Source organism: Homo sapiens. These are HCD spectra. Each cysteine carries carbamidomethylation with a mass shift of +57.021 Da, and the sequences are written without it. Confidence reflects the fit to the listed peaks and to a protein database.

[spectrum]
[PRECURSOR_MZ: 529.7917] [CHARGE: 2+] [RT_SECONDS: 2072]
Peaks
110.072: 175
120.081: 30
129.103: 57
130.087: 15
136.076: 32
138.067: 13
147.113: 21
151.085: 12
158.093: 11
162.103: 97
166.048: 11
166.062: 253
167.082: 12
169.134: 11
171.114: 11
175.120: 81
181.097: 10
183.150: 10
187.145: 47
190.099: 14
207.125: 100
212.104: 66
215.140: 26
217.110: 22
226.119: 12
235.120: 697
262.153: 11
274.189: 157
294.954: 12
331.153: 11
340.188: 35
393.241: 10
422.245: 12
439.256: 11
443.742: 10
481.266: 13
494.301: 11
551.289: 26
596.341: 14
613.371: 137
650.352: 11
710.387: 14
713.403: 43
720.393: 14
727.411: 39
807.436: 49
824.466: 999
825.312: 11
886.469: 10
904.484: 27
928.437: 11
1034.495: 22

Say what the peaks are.
175.120	y1 +R
274.189	y2 +V
613.371	y5 +PIE
727.411	y6 +N
824.466	y7 +P
481.266	y8²⁺ +H
235.120	b2 +PH
158.093	y1-NH3
596.341	y5-NH3
710.387	y6-NH3
807.436	y7-NH3
217.110	b2-H2O
207.125	a2
212.104	int. PN
340.188	int. PIE
422.245	int. PNPI
439.256	int. PIEV
551.289	int. PNPIE
650.352	int. PNPIEV
110.072	imm(H)

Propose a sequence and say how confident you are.
PHPNPIEVR
Estimated probability: 99%
Other possibilities: none